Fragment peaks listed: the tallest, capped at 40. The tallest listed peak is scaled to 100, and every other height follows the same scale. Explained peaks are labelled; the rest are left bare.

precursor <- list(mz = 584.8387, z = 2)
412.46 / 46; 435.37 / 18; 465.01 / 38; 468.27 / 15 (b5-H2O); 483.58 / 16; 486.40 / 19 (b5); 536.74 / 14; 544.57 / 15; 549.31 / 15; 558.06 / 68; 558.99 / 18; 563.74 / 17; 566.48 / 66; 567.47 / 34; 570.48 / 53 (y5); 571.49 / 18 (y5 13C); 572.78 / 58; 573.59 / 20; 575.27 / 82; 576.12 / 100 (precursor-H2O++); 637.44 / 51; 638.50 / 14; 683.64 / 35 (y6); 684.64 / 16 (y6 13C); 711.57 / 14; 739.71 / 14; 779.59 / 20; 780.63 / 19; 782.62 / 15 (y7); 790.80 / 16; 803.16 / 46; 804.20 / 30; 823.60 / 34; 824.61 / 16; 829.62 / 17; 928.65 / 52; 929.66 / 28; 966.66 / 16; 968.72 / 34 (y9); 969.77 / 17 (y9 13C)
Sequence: TVGEVLPAVQR
Confidence: 0.90
Modified residues: none
Elemental formula: C51H89N15O16
Monoisotopic mass: 1167.6612 Da
Precursor error: +1.4 ppm
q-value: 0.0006
Precursor neutral mass: 1167.663 Da
Order not shown by the fragments: T1-V2, G3-E4, P7-R11

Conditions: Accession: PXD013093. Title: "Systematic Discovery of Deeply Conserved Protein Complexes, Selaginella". Material from Selaginella moellendorffii was analysed. enzyme=trypsin. Run on Orbitrap Fusion Lumos. MS2 resolution: low (0.5 m/z tolerance).